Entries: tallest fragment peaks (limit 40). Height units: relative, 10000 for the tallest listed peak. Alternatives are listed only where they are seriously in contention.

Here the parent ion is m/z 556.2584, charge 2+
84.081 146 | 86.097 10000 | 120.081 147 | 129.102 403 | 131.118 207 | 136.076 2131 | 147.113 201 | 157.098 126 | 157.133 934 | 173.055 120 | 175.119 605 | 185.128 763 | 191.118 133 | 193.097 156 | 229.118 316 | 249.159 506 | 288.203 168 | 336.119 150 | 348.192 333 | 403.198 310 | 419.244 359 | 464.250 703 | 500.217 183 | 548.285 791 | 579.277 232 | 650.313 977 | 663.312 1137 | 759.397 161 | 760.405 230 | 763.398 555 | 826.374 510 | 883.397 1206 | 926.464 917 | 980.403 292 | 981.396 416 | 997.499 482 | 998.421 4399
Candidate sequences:
1) IN(deam)GYDEMIR	high
Formula: C47H74N12O17S; Theoretical neutral mass: 1110.5016 Da; Error: +0.6 ppm; Bonds covered: 8 of 8; Order not fixed by the main ion series: none
Explained peaks:
L/I immonium: 86.10
Y immonium: 136.08
int(N(deam)G): 173.06
y_1: 175.12
b_2: 229.12
y_2: 288.20
int(N(deam)GY): 336.12
y_3: 419.24
y_4: 548.29
y_5: 663.31
y_6: 826.37
y_7: 883.40
y_8-NH3: 981.40
y_8: 998.42

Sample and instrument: Sample organism: Nezara viridula. The sample was digested using trypsin. Tandem mass spectra were obtained on Q Exactive Plus.